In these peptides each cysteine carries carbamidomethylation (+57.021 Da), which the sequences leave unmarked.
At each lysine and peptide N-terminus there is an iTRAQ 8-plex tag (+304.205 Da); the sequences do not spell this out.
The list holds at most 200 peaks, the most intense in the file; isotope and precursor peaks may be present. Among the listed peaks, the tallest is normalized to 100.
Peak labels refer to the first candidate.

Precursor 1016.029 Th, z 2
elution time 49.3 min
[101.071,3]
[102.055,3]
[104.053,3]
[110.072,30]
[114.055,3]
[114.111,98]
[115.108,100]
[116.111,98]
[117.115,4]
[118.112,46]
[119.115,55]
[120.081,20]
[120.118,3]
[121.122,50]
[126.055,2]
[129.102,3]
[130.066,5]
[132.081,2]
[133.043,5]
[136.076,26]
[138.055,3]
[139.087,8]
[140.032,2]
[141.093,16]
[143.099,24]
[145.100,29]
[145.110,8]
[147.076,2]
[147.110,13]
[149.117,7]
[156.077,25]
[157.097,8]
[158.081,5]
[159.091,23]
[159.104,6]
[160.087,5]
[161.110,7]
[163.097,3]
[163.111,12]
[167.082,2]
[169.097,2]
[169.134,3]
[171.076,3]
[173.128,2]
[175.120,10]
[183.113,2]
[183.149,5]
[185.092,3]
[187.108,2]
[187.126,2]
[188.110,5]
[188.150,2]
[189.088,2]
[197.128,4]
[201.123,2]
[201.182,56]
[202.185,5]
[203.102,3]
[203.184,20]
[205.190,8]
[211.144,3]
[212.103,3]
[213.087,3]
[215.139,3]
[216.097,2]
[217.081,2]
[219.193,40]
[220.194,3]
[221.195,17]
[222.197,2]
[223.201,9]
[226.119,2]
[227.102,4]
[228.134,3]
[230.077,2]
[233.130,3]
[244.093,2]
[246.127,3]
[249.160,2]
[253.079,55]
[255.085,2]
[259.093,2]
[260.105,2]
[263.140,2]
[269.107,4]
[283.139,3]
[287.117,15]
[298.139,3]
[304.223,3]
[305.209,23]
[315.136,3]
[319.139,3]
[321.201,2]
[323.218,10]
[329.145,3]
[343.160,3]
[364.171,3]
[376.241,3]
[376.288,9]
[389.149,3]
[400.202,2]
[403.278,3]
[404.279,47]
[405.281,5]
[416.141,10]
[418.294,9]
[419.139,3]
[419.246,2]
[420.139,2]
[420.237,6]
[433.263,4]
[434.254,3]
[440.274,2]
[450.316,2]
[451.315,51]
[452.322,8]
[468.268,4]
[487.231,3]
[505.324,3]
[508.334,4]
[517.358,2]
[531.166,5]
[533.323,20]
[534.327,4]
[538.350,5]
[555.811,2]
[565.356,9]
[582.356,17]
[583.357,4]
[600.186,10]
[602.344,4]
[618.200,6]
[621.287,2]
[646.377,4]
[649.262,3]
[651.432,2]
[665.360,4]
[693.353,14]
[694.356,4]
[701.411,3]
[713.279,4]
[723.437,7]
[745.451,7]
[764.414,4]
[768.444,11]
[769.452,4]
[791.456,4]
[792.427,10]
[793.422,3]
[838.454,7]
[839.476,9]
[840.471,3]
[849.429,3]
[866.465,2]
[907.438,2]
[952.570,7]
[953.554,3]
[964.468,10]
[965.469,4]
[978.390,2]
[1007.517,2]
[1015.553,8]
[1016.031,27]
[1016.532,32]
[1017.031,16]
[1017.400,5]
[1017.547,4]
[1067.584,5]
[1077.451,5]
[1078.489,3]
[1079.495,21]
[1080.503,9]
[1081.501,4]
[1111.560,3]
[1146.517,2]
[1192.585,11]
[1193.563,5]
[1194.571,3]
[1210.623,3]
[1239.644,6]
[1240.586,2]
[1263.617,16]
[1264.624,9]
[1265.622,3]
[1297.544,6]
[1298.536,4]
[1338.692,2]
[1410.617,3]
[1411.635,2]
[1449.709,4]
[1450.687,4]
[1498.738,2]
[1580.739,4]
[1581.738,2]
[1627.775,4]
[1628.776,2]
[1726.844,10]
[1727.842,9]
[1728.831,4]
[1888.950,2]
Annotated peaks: y1 +K = 451.315, y2 +M = 582.356, y3 +W = 768.444, y4 +A = 839.476, y5 +I = 952.570, y6 +D = 1067.584, y8 +GD = 1239.644, y9 +V = 1338.692, y10 +C = 1498.738, y11 +E = 1627.775, b1 +V = 404.279, b2 +E = 533.323, b3 +C = 693.353, b4 +V = 792.427, b5 +G = 849.429, b6 +D = 964.468, b7 +D = 1079.495, b8 +I = 1192.585, b9 +A = 1263.617, b10 +W = 1449.709, b11 +M = 1580.739, a1 = 376.288, a2 = 505.324, a3 = 665.360, parent-NH3++ = 1007.517, parent++ = 1016.031, ECV internal = 389.149, imm(E) = 102.055, imm(M) = 104.053, imm(C(cam)) = 133.043, imm(W) = 159.091, reporter = 114.111, reporter = 115.108, reporter = 116.111, reporter = 117.115, reporter = 118.112, reporter = 119.115, reporter = 120.118, reporter = 121.122, b1 isotope = 405.281, y1 isotope = 452.322, b2 isotope = 534.327, y2 isotope = 583.357, b3 isotope = 694.356, y3 isotope = 769.452, b6 isotope = 965.469, parent++ isotope = 1016.532, parent++ 2nd isotope = 1017.031, b7 isotope = 1080.503, b7 2nd isotope = 1081.501, b9 isotope = 1264.624, b9 2nd isotope = 1265.622, b11 isotope = 1581.738, y11 isotope = 1628.776
Ranked matches:
- VECVGDDIAWMK (99%)
Chemical formula: C75[13C]14H143N21[15N]2O26S2 | Monoisotopic mass: 2030.0426 Da | Intensity explained: 50% | Bond coverage: 11 of 11 | Observed mass: 2030.043 Da | Residues whose order the peaks leave open: none

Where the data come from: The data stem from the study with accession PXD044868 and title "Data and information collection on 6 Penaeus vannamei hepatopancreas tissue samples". The specimen is from Penaeus vannamei. Experimental condition: material: hepatopancreas; treatment: white spot syndrome virus infection; time: 12 h post infection. The peptides come from proteins digested with trypsin. Acquisition instrument: Q Exactive HF.